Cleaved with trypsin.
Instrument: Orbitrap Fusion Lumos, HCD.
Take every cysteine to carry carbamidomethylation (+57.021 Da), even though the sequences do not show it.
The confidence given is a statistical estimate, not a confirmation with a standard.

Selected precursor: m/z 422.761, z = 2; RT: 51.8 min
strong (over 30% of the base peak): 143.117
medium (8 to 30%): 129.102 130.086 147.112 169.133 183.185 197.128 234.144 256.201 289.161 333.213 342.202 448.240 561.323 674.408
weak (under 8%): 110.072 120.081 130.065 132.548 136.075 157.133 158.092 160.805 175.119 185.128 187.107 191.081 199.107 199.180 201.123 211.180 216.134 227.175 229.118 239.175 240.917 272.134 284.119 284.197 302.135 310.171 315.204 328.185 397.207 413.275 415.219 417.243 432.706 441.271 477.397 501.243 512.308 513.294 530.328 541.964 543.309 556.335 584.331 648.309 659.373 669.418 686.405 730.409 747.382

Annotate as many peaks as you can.
  129.10 y1-H2O
  130.09 y1-NH3
  147.11 y1
  157.13 a2
  185.13 b2
  216.13 y2-H2O
  234.14 y2
  256.20 a3
  284.20 b3
  315.20 y3-H2O
  328.19 int(VDL)
  333.21 y3
  415.22 int(DLVS)
  512.31 b5
  543.31 y5-H2O
  561.32 y5

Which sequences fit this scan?
  LAVDLVSK (prob. 95%)

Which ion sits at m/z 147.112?
The ion y1 gives the peak at m/z 147.112; it corresponds to the last residue (K), charge 1+.

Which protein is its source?
Serine/threonine-protein kinase TIO (TIO, Q2QAV0), residues 1058 to 1065 (other genes whose proteins hold it: 1).